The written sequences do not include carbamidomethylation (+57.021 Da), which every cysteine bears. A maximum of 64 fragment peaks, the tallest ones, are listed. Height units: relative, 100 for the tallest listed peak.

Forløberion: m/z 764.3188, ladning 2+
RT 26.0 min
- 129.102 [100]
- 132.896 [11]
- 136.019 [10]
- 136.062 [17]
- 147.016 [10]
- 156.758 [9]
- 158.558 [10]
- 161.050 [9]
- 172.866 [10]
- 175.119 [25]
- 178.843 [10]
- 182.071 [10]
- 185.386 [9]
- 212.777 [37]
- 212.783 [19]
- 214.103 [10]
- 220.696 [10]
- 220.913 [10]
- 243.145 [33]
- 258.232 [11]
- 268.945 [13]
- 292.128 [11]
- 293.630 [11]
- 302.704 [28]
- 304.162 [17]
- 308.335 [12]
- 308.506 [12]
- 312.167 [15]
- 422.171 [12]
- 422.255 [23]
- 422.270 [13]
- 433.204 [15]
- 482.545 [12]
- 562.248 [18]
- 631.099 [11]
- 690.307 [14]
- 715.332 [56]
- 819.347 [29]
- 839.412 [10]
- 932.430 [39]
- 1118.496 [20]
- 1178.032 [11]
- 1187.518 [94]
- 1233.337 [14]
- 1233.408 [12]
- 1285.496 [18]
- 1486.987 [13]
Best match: GGKS[+79.9663]GELEQEEER - confident, 99%
Elemental formula: C57H95N18O29P
Calculated mass: 1526.6250 Da
Precursor error: -1.3 ppm
Intensity explained: 43%
Backbone bonds with an ion: 9 of 12
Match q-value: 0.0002
Protein: Chromogranin-A (CHGA, P10645)
Protein positions: 319-331
Taxon: Homo sapiens
Neutral mass: 1526.623 Da
Matched peaks:
- 129.102 [100] = unknown
- 132.896 [11] = unknown
- 136.019 [10] = unknown
- 136.062 [17] = unknown
- 147.016 [10] = unknown
- 156.758 [9] = unknown
- 158.558 [10] = unknown
- 161.050 [9] = unknown
- 172.866 [10] = unknown
- 175.119 [25] = y1+
- 178.843 [10] = unknown
- 182.071 [10] = unknown
- 185.386 [9] = unknown
- 212.777 [37] = unknown
- 212.783 [19] = unknown
- 214.103 [10] = unknown
- 220.696 [10] = unknown
- 220.913 [10] = unknown
- 243.145 [33] = b3+
- 258.232 [11] = unknown
- 268.945 [13] = unknown
- 292.128 [11] = unknown
- 293.630 [11] = unknown
- 302.704 [28] = unknown
- 304.162 [17] = y2+
- 308.335 [12] = unknown
- 308.506 [12] = unknown
- 312.167 [15] = b4-H3PO4+
- 422.171 [12] = unknown
- 422.255 [23] = unknown
- 422.270 [13] = unknown
- 433.204 [15] = y3+
- 482.545 [12] = unknown
- 562.248 [18] = y4+
- 631.099 [11] = unknown
- 690.307 [14] = y5+
- 715.332 [56] = prec-H3PO4++
- 819.347 [29] = y6+
- 839.412 [10] = unknown
- 932.430 [39] = y7+
- 1118.496 [20] = y9+
- 1178.032 [11] = unknown
- 1187.518 [94] = y10-H3PO4+
- 1233.337 [14] = unknown
- 1233.408 [12] = unknown
- 1285.496 [18] = y10+
- 1486.987 [13] = unknown

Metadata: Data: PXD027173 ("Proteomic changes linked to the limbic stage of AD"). Taxonomy: Homo sapiens. Sample conditions: material: brain tissue, CA1 field of hippocampus; clinical group: Alzheimer's disease (Braak stage III-IV); extract: Fe(III)-IMAC phosphopeptide enrichment. The sample was digested using trypsin. Run on Q Exactive HF, fragmented with HCD.